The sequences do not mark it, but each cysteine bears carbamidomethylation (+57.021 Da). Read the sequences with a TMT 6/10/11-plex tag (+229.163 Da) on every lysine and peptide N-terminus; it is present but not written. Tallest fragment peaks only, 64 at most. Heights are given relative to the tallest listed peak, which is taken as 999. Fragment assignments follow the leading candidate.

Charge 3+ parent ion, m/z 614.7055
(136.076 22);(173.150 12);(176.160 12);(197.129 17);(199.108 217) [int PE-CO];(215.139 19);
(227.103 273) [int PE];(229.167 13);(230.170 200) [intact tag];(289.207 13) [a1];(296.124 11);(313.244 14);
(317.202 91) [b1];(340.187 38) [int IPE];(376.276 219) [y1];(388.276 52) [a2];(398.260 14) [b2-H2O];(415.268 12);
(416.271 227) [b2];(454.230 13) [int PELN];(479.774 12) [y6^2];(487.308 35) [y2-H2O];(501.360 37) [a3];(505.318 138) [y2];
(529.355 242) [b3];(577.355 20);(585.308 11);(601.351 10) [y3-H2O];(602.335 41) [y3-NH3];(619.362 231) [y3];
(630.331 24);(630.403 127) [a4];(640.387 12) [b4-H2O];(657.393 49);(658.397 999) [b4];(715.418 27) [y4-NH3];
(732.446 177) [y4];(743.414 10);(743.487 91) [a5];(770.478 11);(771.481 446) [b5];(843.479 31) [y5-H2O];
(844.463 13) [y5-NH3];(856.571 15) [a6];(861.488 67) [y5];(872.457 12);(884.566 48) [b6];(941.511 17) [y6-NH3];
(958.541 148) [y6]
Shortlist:
#1 SVLELIPELNEK - 0.99
Modifications: only the fixed ones
Monoisotopic mass: 1841.0916 Da
Precursor error: +1.7 ppm
Explained intensity: 94%
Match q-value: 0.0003
Species: Homo sapiens
Measured neutral mass: 1841.095 Da
Order not shown by the fragments: none

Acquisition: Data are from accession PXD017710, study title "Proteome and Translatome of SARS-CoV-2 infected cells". Sample organism: Homo sapiens. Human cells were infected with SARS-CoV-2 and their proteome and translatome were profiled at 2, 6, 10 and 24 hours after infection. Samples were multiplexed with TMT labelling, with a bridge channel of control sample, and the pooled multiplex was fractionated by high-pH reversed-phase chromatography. Conditions of this sample: run type: fraction series; material: cells; fraction: 5. Peptides were produced with trypsin as the protease. Peptides were fragmented with HCD and the spectra were recorded on Q Exactive HF.